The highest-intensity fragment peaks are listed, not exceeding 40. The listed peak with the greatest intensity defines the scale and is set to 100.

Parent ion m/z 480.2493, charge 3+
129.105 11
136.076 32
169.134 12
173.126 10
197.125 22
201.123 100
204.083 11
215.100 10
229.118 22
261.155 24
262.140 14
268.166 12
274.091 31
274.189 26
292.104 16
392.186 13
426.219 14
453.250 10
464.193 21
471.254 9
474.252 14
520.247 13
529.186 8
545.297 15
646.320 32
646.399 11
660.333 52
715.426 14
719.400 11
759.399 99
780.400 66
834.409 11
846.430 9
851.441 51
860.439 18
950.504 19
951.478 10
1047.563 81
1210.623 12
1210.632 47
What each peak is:
mz,ion
136.076,Y immonium
201.123,a2
229.118,b2
261.155,y2
268.166,int(PVA)
392.186,b3
426.219,y8++
471.254,y4-H2O
474.252,precursor-H2O+++
780.400,y7
834.409,y8-NH3
851.441,y8
950.504,y9
1047.563,y10
1210.623,y11
Candidate: DIYPVAPGHLDNK (high)
Modifications: none; Monoisotopic mass: 1437.7252 Da; Mass error: +0.6 ppm; Bond coverage: 6 of 12; Neutral mass: 1437.726 Da; Residues whose order the peaks leave open: D1-I2, P7-D11, N12-K13

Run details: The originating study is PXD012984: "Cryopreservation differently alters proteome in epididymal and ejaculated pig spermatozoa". Sample: Sus scrofa domesticus. Sample details: material: spermatozoa. Enzyme: trypsin. Measured on TripleTOF 5600.